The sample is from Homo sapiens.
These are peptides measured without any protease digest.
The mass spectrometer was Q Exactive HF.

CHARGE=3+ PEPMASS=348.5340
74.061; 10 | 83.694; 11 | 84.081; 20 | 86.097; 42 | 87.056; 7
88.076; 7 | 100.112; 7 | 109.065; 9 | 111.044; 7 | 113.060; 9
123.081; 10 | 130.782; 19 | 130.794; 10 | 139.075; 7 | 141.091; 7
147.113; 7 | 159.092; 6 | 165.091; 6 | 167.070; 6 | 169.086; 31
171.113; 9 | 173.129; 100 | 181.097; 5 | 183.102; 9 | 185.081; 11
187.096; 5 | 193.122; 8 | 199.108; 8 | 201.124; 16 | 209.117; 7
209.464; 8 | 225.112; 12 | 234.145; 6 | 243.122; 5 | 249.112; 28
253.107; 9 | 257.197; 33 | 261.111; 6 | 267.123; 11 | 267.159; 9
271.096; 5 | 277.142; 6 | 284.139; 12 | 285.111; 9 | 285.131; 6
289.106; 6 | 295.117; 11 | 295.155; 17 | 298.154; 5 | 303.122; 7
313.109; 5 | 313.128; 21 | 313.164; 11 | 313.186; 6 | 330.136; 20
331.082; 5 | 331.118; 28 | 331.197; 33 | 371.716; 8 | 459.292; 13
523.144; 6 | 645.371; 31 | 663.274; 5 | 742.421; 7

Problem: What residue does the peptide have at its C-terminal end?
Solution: Lysine (K)

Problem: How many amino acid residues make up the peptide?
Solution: Number of residues: 9.

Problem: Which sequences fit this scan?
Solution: SLTPWKPSK, 99%

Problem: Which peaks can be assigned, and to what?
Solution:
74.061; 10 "y1^2" | 83.694; 11 "n/a" | 84.081; 20 "immonium K-NH3" | 86.097; 42 "immonium L/I" | 87.056; 7 "n/a"
88.076; 7 "n/a" | 100.112; 7 "n/a" | 109.065; 9 "n/a" | 111.044; 7 "n/a" | 113.060; 9 "n/a"
123.081; 10 "n/a" | 130.782; 19 "n/a" | 130.794; 10 "n/a" | 139.075; 7 "n/a" | 141.091; 7 "n/a"
147.113; 7 "y1" | 159.092; 6 "immonium W" | 165.091; 6 "n/a" | 167.070; 6 "n/a" | 169.086; 31 "n/a"
171.113; 9 "n/a" | 173.129; 100 "a2" | 181.097; 5 "n/a" | 183.102; 9 "n/a" | 185.081; 11 "n/a"
187.096; 5 "n/a" | 193.122; 8 "n/a" | 199.108; 8 "n/a" | 201.124; 16 "b2" | 209.117; 7 "n/a"
209.464; 8 "n/a" | 225.112; 12 "n/a" | 234.145; 6 "y2" | 243.122; 5 "n/a" | 249.112; 28 "n/a"
253.107; 9 "n/a" | 257.197; 33 "n/a" | 261.111; 6 "n/a" | 267.123; 11 "n/a" | 267.159; 9 "n/a"
271.096; 5 "n/a" | 277.142; 6 "n/a" | 284.139; 12 "n/a" | 285.111; 9 "n/a" | 285.131; 6 "n/a"
289.106; 6 "n/a" | 295.117; 11 "n/a" | 295.155; 17 "n/a" | 298.154; 5 "n/a" | 303.122; 7 "n/a"
313.109; 5 "n/a" | 313.128; 21 "n/a" | 313.164; 11 "n/a" | 313.186; 6 "y3-H2O" | 330.136; 20 "n/a"
331.082; 5 "n/a" | 331.118; 28 "n/a" | 331.197; 33 "y3" | 371.716; 8 "y6^2" | 459.292; 13 "y4"
523.144; 6 "n/a" | 645.371; 31 "y5" | 663.274; 5 "n/a" | 742.421; 7 "y6"

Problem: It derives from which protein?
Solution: Protein EVI2B (EVI2B, P34910), residues 271 to 279.

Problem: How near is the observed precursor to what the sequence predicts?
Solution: The error is -0.9 ppm relative to the theoretical m/z of 348.5343.

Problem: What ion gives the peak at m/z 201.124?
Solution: Peak m/z 201.124 -> b2: the first 2 residues (SL), charge 1+.

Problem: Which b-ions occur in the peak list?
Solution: b2.